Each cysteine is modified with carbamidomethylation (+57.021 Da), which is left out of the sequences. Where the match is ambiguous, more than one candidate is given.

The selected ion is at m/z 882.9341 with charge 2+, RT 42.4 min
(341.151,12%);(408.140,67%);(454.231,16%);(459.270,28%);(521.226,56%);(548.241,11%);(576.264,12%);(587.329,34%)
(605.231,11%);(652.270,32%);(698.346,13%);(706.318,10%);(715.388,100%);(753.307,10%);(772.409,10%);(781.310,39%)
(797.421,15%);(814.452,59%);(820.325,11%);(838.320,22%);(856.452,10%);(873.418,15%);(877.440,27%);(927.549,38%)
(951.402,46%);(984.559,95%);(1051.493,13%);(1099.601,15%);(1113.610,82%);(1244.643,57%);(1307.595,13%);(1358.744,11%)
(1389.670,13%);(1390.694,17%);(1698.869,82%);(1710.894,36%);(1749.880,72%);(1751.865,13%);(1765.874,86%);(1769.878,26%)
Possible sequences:
1) YDELMEGLVQQGINR | 99%
Molecular formula: C75H121N21O26S
Calculated mass: 1763.8512 Da
Mass error: +1.4 ppm
Explained intensity: 59%
Bond coverage: 9 of 14
Order taken from the database: Y1-E3, G12-R15
Identified fragments:
ion	m/z
b3+	408.140
y4+	459.270
b4+	521.226
y5+	587.329
b5+	652.270
y6-NH3+	698.346
y6+	715.388
b6+	781.310
y7-NH3+	797.421
y7+	814.452
b7-H2O+	820.325
b7+	838.320
y8+	927.549
b8+	951.402
y9+	984.559
y10+	1113.610
y11+	1244.643

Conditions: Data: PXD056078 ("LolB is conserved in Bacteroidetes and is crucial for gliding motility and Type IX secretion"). The material is from Flavobacterium johnsoniae. Proteolysis: trypsin. The measurements were made on timsTOF Pro.